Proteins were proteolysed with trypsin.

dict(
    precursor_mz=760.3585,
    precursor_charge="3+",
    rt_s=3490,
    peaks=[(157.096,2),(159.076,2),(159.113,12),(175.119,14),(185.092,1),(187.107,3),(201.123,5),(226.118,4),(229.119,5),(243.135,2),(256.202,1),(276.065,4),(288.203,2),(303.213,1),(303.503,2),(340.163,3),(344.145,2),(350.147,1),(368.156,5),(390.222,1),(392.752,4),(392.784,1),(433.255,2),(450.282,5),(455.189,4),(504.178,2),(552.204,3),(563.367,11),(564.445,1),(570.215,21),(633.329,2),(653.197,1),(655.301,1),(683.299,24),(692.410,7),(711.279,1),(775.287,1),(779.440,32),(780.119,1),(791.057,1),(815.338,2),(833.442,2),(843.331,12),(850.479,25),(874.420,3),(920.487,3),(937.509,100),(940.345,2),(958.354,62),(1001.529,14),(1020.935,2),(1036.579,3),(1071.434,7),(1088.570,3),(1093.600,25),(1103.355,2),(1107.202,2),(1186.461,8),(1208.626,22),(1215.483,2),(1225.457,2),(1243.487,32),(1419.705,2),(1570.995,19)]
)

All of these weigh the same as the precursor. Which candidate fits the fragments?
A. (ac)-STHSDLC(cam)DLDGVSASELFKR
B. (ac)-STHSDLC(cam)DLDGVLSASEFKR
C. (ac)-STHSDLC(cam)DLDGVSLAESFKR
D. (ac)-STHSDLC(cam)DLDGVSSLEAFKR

A; (ac)-STHSDLC(cam)DLDGVSASELFKR.

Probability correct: 99%
Peak labels:
ion	m/z
GV internal	157.096
SA internal	159.076
VS-CO internal	159.113
y1	175.119
VS internal	187.107
DL-CO internal	201.123
DL internal	229.119
EL internal	243.135
C(cam)D internal	276.065
y2	303.213
a3	340.163
DLD internal	344.145
b3-H2O	350.147
b3	368.156
y6++	390.222
y3-NH3	433.255
y3	450.282
b4	455.189
DLC(cam)D internal	504.178
b5-H2O	552.204
y4	563.367
b5	570.215
a6	655.301
b6	683.299
y5	692.410
y6	779.440
a7	815.338
b7	843.331
y7	850.479
y8-NH3	920.487
y8	937.509
b8-H2O	940.345
b8	958.354
y9	1036.579
b9	1071.434
y10	1093.600
b10	1186.461
y11	1208.626
b11	1243.487
y13-NH3	1419.705